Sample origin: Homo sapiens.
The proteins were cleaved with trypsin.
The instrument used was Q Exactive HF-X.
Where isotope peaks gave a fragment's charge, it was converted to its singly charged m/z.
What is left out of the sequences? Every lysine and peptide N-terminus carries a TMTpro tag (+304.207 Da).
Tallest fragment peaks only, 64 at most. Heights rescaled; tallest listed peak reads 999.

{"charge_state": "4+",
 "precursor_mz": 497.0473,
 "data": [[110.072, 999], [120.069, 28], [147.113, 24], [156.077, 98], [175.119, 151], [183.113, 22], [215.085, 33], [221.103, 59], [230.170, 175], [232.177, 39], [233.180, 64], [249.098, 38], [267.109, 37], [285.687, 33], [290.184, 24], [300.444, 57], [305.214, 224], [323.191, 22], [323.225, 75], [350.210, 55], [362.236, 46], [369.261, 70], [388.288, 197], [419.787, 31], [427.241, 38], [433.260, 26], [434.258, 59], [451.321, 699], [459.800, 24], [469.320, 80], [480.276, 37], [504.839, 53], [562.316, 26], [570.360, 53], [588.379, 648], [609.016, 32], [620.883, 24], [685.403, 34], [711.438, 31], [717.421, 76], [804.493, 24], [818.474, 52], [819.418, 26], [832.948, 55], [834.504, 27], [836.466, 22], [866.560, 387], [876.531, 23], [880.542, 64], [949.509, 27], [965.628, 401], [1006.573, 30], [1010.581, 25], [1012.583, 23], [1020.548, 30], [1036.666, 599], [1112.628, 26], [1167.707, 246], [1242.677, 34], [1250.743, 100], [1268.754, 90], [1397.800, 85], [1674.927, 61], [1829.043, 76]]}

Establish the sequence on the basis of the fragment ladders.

Precursor m/z 497.0473 at 4+ works out to 1984.160 Da neutral mass.

Start at 19.018 (water plus a proton) and follow the y series from the C-terminus:
y1 451.321: +432.303 = K(+304.21)
y2 588.379: +137.058 = H
y3 717.421: +129.042 = E
y4 818.474: +101.053 = T
y5 949.509: +131.035 = M
y6 1020.548: +71.039 = A
Last y ion to whole peptide (MH+): 964.62 = residues left unassigned

b ladder from the N-terminus, baseline proton = 1.007:
b2 866.560: +865.553 = possibly E + K(+304.21), after taking off the terminal +304.21 (order not shown)
b3 965.628: +99.068 = V
b4 1036.666: +71.038 = A
b5 1167.707: +131.041 = M
b6 1268.754: +101.047 = T
b7 1397.800: +129.046 = E
Difference between MH+ less water and the last b ion: 569.36 = possibly H + K(+304.21) (order not shown)

Sequence with mass gaps: [gap 865.553]VAMTEHK.

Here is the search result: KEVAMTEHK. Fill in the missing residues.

[+304.2071]-K[+304.2071]E weighs 865.552, for the gap of 865.553.
Calculated mass 1984.160 Da; observed 1984.160 Da.

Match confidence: 99%
Fragment matches: {"451.321": "y1", "588.379": "y2", "717.421": "y3", "818.474": "y4", "949.509": "y5", "1020.548": "y6", "369.261": "b1 2+", "866.560": "b2", "965.628": "b3", "1036.666": "b4", "1167.707": "b5", "1268.754": "b6", "1397.800": "b7", "350.210": "y3-H2O 2+", "1250.743": "b6-H2O", "249.098": "internal EH-H2O", "267.109": "internal EH", "110.072": "imm(H)", "305.214": "tag ion"}